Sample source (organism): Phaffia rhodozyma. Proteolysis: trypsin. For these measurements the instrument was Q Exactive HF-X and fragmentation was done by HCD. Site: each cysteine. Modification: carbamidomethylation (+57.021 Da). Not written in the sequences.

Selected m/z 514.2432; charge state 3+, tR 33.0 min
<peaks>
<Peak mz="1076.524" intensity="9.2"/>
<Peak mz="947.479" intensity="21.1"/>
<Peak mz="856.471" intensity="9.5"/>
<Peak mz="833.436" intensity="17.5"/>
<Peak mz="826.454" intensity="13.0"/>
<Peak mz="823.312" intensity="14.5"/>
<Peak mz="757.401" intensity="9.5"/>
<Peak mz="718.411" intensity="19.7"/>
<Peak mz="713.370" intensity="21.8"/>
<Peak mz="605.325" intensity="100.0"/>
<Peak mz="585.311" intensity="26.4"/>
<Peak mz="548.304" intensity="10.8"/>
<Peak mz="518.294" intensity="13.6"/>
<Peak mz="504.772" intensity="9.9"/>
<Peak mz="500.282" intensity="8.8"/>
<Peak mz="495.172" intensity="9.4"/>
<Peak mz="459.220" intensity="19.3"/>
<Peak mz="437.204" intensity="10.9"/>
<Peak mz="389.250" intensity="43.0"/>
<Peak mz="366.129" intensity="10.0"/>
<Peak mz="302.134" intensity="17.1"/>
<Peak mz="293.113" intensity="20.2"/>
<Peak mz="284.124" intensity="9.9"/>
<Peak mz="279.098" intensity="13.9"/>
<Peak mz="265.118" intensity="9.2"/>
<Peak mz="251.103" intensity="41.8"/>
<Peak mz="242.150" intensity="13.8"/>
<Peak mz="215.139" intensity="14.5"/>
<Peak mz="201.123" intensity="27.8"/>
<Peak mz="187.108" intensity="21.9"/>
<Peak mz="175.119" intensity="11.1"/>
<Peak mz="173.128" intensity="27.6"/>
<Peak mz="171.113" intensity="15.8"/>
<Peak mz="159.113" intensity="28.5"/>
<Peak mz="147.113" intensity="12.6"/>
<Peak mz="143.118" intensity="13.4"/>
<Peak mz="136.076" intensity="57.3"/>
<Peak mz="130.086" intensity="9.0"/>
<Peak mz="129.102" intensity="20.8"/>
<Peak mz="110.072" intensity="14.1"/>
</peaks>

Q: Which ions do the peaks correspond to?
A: 147.113 [y(1)]; 389.250 [y(2)]; 518.294 [y(3)]; 605.325 [y(4)]; 718.411 [y(5)]; 833.436 [y(6)]; 947.479 [y(7)]; 1076.524 [y(8)]; 187.108 [b(2)]; 302.134 [b(3)]; 823.312 [b(7)]; 129.102 [y(1)-H2O]; 130.086 [y(1)-NH3]; 500.282 [y(3)-H2O]; 284.124 [b(3)-H2O]; 159.113 [a(2)]; 173.128 [int. LS-CO]; 201.123 [int. LS]; 251.103 [int. DY-CO]; 265.118 [int. YE-CO]; 279.098 [int. DY]; 293.113 [int. YE]; 366.129 [int. SDY]; 459.220 [int. SEK[GG]]; 495.172 [int. SDYE]; 136.076 [immonium Y]

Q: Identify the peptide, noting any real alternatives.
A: VSDYENDLSEK[GG]K - 0.99

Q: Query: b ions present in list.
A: b2, b3 and b7.

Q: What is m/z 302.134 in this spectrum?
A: Ion b(3) is the peak at m/z 302.134: the first 3 residues (VSD), charge 1+.

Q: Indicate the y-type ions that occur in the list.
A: y1, y2, y3, y4, y5, y6, y7 and y8.

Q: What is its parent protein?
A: Major facilitator superfamily domain, general substrate transporter (A0A0F7SSR4), residues 457 to 468.